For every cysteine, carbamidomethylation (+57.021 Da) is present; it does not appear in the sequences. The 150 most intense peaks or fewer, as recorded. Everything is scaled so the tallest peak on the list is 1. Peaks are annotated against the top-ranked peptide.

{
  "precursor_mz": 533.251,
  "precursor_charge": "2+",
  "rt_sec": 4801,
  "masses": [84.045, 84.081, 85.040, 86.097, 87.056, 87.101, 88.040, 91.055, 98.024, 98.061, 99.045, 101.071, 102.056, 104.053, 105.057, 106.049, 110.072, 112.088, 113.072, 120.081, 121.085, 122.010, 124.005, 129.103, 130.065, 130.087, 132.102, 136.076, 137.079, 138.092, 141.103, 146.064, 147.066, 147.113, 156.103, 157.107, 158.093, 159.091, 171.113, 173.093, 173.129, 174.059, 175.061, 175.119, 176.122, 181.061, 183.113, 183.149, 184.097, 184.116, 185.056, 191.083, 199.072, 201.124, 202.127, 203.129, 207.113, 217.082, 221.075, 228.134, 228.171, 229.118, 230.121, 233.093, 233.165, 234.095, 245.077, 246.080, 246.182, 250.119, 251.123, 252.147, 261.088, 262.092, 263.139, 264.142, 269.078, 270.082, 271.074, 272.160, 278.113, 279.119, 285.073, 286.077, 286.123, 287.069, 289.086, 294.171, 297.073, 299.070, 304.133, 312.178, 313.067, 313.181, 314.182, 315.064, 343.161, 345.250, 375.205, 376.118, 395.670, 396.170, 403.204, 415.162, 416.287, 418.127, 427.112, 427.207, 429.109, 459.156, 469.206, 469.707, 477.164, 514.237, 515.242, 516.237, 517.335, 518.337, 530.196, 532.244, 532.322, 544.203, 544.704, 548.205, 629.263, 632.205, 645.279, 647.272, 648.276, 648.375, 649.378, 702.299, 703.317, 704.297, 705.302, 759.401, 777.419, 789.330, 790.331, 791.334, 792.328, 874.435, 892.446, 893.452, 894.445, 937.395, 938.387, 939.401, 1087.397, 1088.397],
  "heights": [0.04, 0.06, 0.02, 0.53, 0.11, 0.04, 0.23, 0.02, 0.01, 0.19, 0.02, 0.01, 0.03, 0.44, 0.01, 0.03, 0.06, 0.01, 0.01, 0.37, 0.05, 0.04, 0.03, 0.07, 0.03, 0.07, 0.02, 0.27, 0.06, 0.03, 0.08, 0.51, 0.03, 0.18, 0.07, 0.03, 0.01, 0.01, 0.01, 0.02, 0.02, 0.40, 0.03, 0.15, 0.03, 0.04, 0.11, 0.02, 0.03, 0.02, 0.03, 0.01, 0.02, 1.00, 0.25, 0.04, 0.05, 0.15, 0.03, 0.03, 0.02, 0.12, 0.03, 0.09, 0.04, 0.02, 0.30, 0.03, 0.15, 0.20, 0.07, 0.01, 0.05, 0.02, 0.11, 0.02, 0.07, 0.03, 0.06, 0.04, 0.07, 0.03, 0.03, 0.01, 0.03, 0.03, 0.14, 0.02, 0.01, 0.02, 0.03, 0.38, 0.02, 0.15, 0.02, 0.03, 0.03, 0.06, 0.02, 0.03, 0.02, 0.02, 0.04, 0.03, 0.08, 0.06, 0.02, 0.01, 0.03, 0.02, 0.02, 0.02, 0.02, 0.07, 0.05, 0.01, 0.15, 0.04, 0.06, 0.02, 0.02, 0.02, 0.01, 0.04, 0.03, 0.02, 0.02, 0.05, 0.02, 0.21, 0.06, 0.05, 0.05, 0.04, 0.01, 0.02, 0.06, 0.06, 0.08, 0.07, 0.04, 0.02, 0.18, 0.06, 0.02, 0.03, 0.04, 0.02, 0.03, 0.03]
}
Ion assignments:
E-H2O immonium 84.045
K-NH3 immonium 84.081
D immonium 88.040
E immonium 102.056
M immonium 104.053
M immonium isotope 105.057
y1-H2O 129.103
y1-NH3 130.087
a1 146.064
a1 isotope 147.066
y1 147.113
b1 174.059
b1 isotope 175.061
y2-H2O 228.171
y2 246.182
a2 261.088
a2 isotope 262.092
b2-H2O 271.074
int(TAV) 272.160
int(MTA-H2O) 286.123
b2 289.086
int(MTA) 304.133
y3 345.250
int(DEM) 376.118
int(MTAV) 403.204
y4 416.287
b3 418.127
int(DEMT) 477.164
y5 517.335
y5 isotope 518.337
b5-H2O 632.205
y6 648.375
y6 isotope 649.378
y7-H2O 759.401
y7 777.419
y8-H2O 874.435
y8 892.446
y8 isotope 893.452
Shortlist:
#1 [+42.0106]-MDEMTAVVK: 99%
Modified residues: acetylation on the N-terminus
Molecular formula: C44H76N10O16S2
Calculated mass: 1064.4882 Da
Matched intensity: 34%
Protein match: Transcription factor Sp1 (SP1, P08047)
Protein positions: 8-16
Protein's organism: Homo sapiens
Observed mass: 1064.487 Da

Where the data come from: The sample under study is from Homo sapiens. The sample: treatment: SP1 motif DNA; method: label-free. For these spectra the fragmentation method was HCD.